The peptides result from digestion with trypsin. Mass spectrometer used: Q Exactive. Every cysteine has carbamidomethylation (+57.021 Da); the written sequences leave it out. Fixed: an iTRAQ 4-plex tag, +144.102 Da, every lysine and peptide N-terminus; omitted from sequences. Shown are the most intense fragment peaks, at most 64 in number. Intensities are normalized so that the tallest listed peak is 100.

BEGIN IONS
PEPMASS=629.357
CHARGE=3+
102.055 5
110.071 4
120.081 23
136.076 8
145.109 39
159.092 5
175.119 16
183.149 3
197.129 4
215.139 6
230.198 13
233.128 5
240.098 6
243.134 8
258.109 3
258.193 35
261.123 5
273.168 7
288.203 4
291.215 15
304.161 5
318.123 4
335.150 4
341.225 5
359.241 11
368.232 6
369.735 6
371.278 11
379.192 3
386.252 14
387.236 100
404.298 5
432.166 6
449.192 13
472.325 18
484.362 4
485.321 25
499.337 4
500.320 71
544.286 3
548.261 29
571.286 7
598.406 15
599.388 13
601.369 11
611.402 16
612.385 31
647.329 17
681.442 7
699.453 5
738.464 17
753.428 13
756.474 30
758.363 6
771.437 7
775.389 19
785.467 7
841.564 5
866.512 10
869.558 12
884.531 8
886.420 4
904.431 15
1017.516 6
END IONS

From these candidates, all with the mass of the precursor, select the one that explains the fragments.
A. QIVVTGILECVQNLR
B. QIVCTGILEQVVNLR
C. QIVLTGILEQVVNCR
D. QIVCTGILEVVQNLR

Option C. b and y ions matched: 5 for A, 5 for B, 15 for C and 5 for D.

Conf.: 99%
Fragment matches:
175.12  y1
335.15  y2
449.19  y3
548.26  y4
647.33  y5
775.39  y6
904.43  y7
1017.52  y8
273.17  b1
386.25  b2
485.32  b3
598.41  b4
699.45  b5
756.47  b6
869.56  b7
318.12  y2-17
432.17  y3-17
758.36  y6-17
886.42  y7-18
681.44  b5-18
738.46  b6-18
841.56  a7
102.06  immonium E
145.11  tag ion